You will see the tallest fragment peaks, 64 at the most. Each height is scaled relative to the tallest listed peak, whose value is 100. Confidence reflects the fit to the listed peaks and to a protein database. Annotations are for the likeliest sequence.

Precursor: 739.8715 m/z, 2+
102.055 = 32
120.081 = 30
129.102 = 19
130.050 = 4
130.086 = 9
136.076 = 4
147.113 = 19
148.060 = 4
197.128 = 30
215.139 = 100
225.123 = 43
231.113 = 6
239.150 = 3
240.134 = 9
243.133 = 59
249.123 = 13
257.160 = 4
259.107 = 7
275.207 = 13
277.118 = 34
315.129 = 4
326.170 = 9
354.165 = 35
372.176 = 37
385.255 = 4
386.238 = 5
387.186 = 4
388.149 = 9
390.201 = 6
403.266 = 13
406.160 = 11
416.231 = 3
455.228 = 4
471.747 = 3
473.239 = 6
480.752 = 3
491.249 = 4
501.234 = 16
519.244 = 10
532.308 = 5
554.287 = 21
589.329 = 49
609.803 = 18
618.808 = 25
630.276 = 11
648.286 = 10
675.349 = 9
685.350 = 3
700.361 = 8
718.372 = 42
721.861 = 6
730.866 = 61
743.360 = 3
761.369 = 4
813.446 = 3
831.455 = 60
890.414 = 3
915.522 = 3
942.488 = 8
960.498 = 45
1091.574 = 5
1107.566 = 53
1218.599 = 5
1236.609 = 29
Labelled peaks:
- 147.113: y1 +K
- 275.207: y2 +K
- 403.266: y3 +Q
- 532.308: y4 +E
- 589.329: y5 +G
- 718.372: y6 +E
- 831.455: y7 +L
- 416.231: y7^2
- 960.498: y8 +E
- 480.752: y8^2
- 1107.566: y9 +F
- 554.287: y9^2
- 1236.609: y10 +E
- 618.808: y10^2
- 675.349: y11^2 +L
- 243.133: b2 +EL
- 372.176: b3 +E
- 519.244: b4 +F
- 648.286: b5 +E
- 761.369: b6 +L
- 890.414: b7 +E
- 129.102: y1-H2O
- 130.086: y1-NH3
- 385.255: y3-H2O
- 386.238: y3-NH3
- 700.361: y6-H2O
- 813.446: y7-H2O
- 942.488: y8-H2O
- 471.747: y8-H2O^2
- 1218.599: y10-H2O
- 609.803: y10-H2O^2
- 225.123: b2-H2O
- 354.165: b3-H2O
- 501.234: b4-H2O
- 630.276: b5-H2O
- 743.360: b6-H2O
- 102.055: a1
- 215.139: a2
- 491.249: a4
- 730.866: precursor-H2O^2
- 249.123: internal-EF-CO
- 257.160: internal-QK
- 259.107: internal-EF-H2O
- 277.118: internal-EF
- 315.129: internal-GEQ
- 388.149: internal-EFE-H2O
- 390.201: internal-LEF
- 406.160: internal-EFE
- 120.081: immonium F
Top hit: ELEFELEGEQKK
P(correct): 0.99
PTMs: none
Elemental formula: C65H103N15O24
Calculated monoisotopic mass: 1477.7300 Da
Mass error: -1.1 ppm
Source protein: Myosin-3 (MYH3, P11055)
Species: Homo sapiens

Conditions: The sample was taken from Homo sapiens. Conditions of this sample: method: strong cation exchange fractionation; extract: strong cation exchange peptide fraction; fraction: SCX fraction 4. Digestion was done with trypsin. Ions fragmented via HCD.